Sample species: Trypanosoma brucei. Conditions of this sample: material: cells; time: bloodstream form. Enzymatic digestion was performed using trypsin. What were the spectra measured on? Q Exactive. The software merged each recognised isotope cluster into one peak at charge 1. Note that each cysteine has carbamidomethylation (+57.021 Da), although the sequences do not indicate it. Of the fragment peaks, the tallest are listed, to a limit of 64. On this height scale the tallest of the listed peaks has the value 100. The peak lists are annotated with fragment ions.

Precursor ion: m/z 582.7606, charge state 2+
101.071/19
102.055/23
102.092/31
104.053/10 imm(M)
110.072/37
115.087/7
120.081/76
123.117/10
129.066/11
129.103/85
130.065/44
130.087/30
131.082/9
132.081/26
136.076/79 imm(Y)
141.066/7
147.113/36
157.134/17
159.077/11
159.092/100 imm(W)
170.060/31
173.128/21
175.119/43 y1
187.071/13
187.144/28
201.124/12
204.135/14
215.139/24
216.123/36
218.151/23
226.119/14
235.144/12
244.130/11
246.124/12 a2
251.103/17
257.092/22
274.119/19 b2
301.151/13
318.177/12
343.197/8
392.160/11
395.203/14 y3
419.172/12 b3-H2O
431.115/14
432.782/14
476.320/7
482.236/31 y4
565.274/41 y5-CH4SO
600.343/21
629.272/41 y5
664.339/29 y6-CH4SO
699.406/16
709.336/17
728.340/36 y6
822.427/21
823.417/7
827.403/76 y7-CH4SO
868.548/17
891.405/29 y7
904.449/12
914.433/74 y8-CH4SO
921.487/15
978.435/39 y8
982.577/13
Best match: WSYVM[Oxidation]SGYR
Probability correct: 99%
Modified residues: oxidation on M5
Formula: C53H73N13O15S
Calculated mass: 1163.5070 Da
Precursor mass error: -0.3 ppm
Intensity explained: 41%
Stretches of unproven order: G7-Y8